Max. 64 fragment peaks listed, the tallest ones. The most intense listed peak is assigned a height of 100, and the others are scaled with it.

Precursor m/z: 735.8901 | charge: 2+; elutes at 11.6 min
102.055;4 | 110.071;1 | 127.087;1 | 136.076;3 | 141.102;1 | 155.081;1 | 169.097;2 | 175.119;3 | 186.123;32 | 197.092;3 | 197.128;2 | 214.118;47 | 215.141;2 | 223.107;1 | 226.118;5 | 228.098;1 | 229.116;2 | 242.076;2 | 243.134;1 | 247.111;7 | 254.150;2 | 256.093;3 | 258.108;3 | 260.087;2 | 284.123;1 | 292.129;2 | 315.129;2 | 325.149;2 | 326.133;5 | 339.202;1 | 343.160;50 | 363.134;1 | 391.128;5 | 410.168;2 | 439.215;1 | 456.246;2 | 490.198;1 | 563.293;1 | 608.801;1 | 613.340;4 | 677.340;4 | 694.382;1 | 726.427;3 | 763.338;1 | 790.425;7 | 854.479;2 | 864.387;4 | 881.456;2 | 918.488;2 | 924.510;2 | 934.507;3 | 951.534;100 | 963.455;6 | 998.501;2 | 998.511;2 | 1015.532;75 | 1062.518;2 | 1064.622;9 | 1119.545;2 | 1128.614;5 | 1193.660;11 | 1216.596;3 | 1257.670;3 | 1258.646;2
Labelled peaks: 102.06 [imm E], 175.12 [y1+], 186.12 [a2+], 197.09 [b2-NH3+], 214.12 [b2+], 226.12 [internal-PQ], 229.12 [internal-VE], 243.13 [internal-EI], 325.15 [b3-H2O+], 326.13 [b3-NH3+], 339.20 [internal-IPQ], 343.16 [b3+], 439.22 [b4-NH3+], 456.25 [b4+], 563.29 [y4+], 613.34 [y5-CH4SO+], 677.34 [y5+], 694.38 [internal-PQLNQL], 726.43 [y6-CH4SO+], 790.43 [y6+], 854.48 [y7-CH4SO+], 918.49 [y7+], 951.53 [y8-CH4SO+], 998.51 [y8-NH3+], 1015.53 [y8+], 1064.62 [y9-CH4SO+], 1128.61 [y9+], 1193.66 [y10-CH4SO+], 1257.67 [y10+]
Interpretation: NVEIPQLNQLM[Oxidation]R
How sure: 0.99
Error: -0.3 ppm
Intensity explained: 83%
Bonds covered: 8 of 11
Neutral mass: 1469.766 Da
Residues whose order the peaks leave open: N1-V2, Q9-M11

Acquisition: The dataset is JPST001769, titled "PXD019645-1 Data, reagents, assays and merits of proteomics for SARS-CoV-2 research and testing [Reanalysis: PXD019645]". The enzyme used for digestion was trypsin. Acquisition instrument: Orbitrap Fusion Lumos.